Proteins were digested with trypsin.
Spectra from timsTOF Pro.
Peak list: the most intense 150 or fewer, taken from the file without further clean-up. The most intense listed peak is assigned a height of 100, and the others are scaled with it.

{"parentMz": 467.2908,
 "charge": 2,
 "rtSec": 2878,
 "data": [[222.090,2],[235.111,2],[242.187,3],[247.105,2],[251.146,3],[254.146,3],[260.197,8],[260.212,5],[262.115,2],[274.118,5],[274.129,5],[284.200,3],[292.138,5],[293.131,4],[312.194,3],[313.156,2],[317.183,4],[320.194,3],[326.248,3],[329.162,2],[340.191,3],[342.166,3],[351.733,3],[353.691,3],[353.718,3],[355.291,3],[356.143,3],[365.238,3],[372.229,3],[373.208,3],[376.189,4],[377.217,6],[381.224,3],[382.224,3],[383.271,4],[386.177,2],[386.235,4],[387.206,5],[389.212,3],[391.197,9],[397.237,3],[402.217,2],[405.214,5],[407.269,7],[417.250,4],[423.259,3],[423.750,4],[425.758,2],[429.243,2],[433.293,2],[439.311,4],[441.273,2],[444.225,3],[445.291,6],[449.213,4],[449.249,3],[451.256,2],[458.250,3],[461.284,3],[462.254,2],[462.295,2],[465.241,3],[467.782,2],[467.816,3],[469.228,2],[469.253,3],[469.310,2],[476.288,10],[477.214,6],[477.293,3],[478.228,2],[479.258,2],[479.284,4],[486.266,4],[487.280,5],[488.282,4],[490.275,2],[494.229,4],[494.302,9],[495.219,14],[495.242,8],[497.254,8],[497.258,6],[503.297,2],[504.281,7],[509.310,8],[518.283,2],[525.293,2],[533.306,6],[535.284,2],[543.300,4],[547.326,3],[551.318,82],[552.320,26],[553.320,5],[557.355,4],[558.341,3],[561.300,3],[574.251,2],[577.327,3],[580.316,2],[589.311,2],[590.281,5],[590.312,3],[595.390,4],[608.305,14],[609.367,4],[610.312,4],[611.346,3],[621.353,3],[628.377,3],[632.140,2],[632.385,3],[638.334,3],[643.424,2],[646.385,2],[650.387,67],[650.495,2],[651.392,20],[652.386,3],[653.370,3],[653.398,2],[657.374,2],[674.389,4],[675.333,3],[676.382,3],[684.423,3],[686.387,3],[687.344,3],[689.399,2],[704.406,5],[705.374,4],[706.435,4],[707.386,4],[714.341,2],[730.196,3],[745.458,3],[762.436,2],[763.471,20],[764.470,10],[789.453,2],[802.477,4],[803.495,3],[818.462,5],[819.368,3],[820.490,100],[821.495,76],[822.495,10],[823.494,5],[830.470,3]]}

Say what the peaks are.
- y2-H2O, 242.19
- y2, 260.20
- b3, 284.20
- y6-NH3²⁺, 317.18
- b4, 383.27
- internal VGSF, 391.20
- internal GSFL, 405.21
- y3, 407.27
- y4-H2O, 476.29
- y4-H2O 13C, 477.29
- y4, 494.30
- b6-H2O, 509.31
- y5-H2O, 533.31
- y5, 551.32
- y5 13C, 552.32
- y5 13C2, 553.32
- y6-H2O, 632.39
- y6, 650.39
- y6 13C, 651.39
- b7, 674.39
- y7-H2O, 745.46
- y7, 763.47
- y7 13C, 764.47
- y8-H2O, 802.48
- y8, 820.49
- y8 13C, 821.50
- y8 13C2, 822.50
- y8 13C3, 823.49

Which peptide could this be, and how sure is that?
* IGLVGSFLK: almost certain, 99%

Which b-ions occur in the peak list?
b3, b4 and b7.

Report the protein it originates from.
Acetate kinase (ackA, A0A5C6L1Q2), residues 34 to 42.

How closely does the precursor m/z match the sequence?
The error is -2.6 ppm relative to the theoretical m/z of 467.2920.

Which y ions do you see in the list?
y2, y3, y4, y5, y6, y7 and y8.